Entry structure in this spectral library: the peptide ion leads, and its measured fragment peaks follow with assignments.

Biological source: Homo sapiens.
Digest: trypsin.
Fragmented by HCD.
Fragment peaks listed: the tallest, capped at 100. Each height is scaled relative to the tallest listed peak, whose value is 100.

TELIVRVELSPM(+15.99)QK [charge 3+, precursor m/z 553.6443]
203.102,100.0 "a2"
714.914,97.3 "y12(2+)"
231.097,73.9 "b2"
658.373,46.4 "y11(2+)"
682.917,28.9 "y12-CH4SO(2+)"
779.435,27.8 "y13(2+)"
601.830,26.5 "y10(2+)"
251.150,22.1
147.112,18.5 "y1"
136.076,18.0
496.814,15.0
626.375,14.5 "y11-CH4SO(2+)"
344.181,12.8 "b3"
855.562,12.3
519.257,11.3 "y4"
910.573,10.1
747.911,10.0
140.070,9.8
171.112,9.1
129.103,9.1 "y1-H2O"
742.497,8.5
185.091,7.8 "SP internal"
101.070,7.8 "imm. Q"
569.843,7.7
626.884,7.6
606.297,7.4
168.065,7.3
110.070,7.0
223.155,7.0
364.235,6.9
1154.699,6.8
257.161,6.4 "y2-H2O"
747.430,6.3
258.144,6.2 "y2-NH3"
234.123,6.2
510.692,5.7
275.171,5.6 "y2"
759.460,5.6
584.229,5.6
856.583,5.6
102.054,5.5 "imm. E"
601.383,5.5
511.790,5.2
718.891,5.0
706.419,5.0
823.563,5.0
511.287,4.7
173.127,4.6 "LS-CO internal"
682.291,4.5
201.123,4.4 "LS internal"
215.138,4.4 "EL-CO internal"
770.446,4.3
187.071,4.3
649.381,4.2
120.080,4.2
166.061,4.1
1059.660,3.9
911.599,3.9
710.474,3.9
659.388,3.8
130.086,3.8 "y1-NH3"
159.075,3.7
674.417,3.6
616.369,3.6
688.405,3.5
643.423,3.5
1192.200,3.2
530.023,2.8
596.116,2.7
229.116,2.7 "VE internal"
412.894,2.7
789.372,2.7
157.133,2.7
537.292,2.7
323.999,2.6
706.912,2.6
170.044,2.6
808.407,2.6
738.448,2.6
245.096,2.6 "PM(+15.99) internal"
797.288,2.5
153.975,2.5
113.675,2.5
213.343,2.5
482.404,2.4
650.988,2.4
344.709,2.4
174.175,2.4
527.289,2.4
213.086,2.3 "b2-H2O"
268.133,2.3
197.127,2.2
499.916,2.2
570.235,2.2
346.208,2.2
186.868,2.2
243.135,2.2 "EL internal"
129.215,2.2
349.257,2.2
199.179,2.2
How sure: 99%

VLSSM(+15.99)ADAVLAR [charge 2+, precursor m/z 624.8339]
185.164,100.0 "a2"
136.075,79.6
213.159,51.0 "b2"
1036.506,49.2 "y10"
715.408,49.1 "y7"
972.509,45.2 "y10-CH4SO"
631.350,40.9
278.113,26.7
644.371,26.5 "y6"
186.123,25.6
129.102,24.8
529.344,24.6 "y5"
461.245,19.3
175.119,18.9 "y1"
359.239,16.7 "y3"
995.531,16.1
831.466,16.0
994.527,14.7
730.417,13.2
862.444,12.9 "y8"
885.476,12.8 "y9-CH4SO"
233.091,12.5
949.475,12.3 "y9"
246.155,11.2 "y2"
392.155,10.6
431.725,10.3 "y8(2+)"
261.086,10.2
798.440,9.6 "y8-CH4SO"
458.307,9.5 "y4"
690.865,9.3
300.191,8.7 "b3"
797.423,8.5
201.122,8.3 "LS internal"
518.756,7.4 "y10(2+)"
681.863,7.2
475.241,7.0 "y9(2+)"
509.750,6.8 "y10-H2O(2+)"
574.328,6.7
214.118,6.5
229.094,6.5
486.756,5.8 "y10-CH4SO(2+)"
429.175,5.6
322.105,5.5 "SSM(+15.99) internal"
375.129,5.4
143.118,5.4 "AV-CO internal"
173.128,5.4 "LS-CO internal"
615.828,4.9 "p-H2O(2+)"
393.149,4.8
575.318,4.8
235.075,4.7 "SM(+15.99) internal"
399.725,4.6 "y8-CH4SO(2+)"
282.180,4.6 "b3-H2O"
1180.649,4.4
175.070,4.1 "SS internal"
500.746,4.0
434.237,3.8
171.112,3.6 "AV internal"
250.118,3.6
147.044,3.5
740.396,3.5
369.212,3.4 "b4-H2O"
119.049,3.4
1251.662,3.4
276.166,3.4
191.082,3.3
574.930,3.3
1149.580,3.3 "y11"
732.414,3.3
343.160,3.2
566.291,3.2 "y11-H2O(2+)"
304.095,3.2 "SSM(+15.99)-H2O internal"
690.364,3.1
154.049,3.1
477.751,3.0
328.160,3.0
1179.633,3.0
531.252,2.9
463.232,2.9
257.160,2.9
1000.478,2.8
854.432,2.8
120.048,2.7
575.797,2.7
147.076,2.7 "SS-CO internal"
219.078,2.7 "M(+15.99)A internal"
443.240,2.7 "y9-CH4SO(2+)"
549.271,2.6
681.357,2.4
543.295,2.4
342.212,2.4 "y3-NH3"
954.486,2.3
181.097,2.3
1018.477,2.3
1085.585,2.2 "y11-CH4SO"
240.096,2.2
169.097,2.1
491.221,2.1
259.139,2.1
678.276,2.1
590.826,2.1
How sure: 99%